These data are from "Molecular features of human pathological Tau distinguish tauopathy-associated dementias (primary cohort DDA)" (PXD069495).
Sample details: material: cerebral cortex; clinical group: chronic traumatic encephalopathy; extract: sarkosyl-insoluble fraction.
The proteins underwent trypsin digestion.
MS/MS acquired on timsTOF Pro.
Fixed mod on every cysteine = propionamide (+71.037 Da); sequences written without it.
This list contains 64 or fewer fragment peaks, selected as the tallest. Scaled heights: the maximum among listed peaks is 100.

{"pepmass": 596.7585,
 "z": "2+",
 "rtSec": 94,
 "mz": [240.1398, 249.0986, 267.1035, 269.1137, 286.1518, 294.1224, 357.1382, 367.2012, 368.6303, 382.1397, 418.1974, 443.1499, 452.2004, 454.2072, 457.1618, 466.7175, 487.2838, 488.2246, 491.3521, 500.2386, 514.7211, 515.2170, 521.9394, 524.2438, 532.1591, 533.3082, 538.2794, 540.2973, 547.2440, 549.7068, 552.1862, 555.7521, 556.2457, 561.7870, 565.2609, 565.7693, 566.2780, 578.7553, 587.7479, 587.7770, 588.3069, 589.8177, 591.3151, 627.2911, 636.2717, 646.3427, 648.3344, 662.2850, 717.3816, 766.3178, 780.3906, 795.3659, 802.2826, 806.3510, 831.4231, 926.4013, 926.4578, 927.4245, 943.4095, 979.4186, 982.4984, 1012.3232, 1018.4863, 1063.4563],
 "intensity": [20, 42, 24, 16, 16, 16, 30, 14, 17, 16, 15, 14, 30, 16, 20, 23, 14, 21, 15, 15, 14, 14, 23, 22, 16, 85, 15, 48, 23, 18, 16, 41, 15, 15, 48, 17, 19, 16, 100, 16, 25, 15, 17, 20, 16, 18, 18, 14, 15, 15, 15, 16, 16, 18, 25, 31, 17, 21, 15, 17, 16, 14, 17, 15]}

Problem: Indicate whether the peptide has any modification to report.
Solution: Yes. Modification list: oxidation on M4.

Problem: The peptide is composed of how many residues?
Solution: It contains 10 residues.

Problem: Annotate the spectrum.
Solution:
* 533.3082 = y5
* 648.3344 = y6 +D
* 795.3659 = y7 +M[Oxidation]
* 926.4013 = y8 +M
* 1063.4563 = y9 +H
* 267.1035 = b2 +EH
* 249.0986 = b2-H2O
* 587.7479 = precursor-H2O 2+

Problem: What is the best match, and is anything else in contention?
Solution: EHMM[Oxidation]DGVTTR (confidence 0.98)

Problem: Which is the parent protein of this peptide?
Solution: Protein kinase C alpha type (PRKCA, P17252), residues 487 to 496.

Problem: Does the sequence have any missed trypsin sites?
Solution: Missed cleavages: none.

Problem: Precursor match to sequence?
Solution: theoretical_mz=596.7579; error=+1.0 ppm.

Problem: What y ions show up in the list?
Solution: y5, y6, y7, y8 and y9.